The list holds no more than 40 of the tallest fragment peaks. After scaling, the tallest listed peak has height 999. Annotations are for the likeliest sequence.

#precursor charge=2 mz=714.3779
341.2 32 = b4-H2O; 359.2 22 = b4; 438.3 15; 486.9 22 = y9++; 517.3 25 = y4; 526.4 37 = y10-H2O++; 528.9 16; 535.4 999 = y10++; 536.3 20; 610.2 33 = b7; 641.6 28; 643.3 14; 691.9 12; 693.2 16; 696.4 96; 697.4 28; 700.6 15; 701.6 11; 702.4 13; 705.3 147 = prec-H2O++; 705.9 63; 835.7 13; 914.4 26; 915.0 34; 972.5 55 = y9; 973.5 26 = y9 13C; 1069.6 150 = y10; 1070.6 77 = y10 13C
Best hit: AGTEPPGTTVTQIR (prob. 0.90)
Monoisotopic mass: 1426.7416 Da
Error: -0.3 ppm
Measured neutral mass: 1426.741 Da
Stretches of unproven order: A1-E4, P6-G7, T8-V10, T11-R14

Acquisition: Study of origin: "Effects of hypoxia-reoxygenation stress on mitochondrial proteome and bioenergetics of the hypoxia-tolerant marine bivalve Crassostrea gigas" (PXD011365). The sample was prepared from Magallana gigas. Sample conditions: material: gill mitochondria; extract: phosphoprotein-enriched mitochondrial proteins. Digestion was done with trypsin. Expect fragment mass errors of up to 0.5 m/z.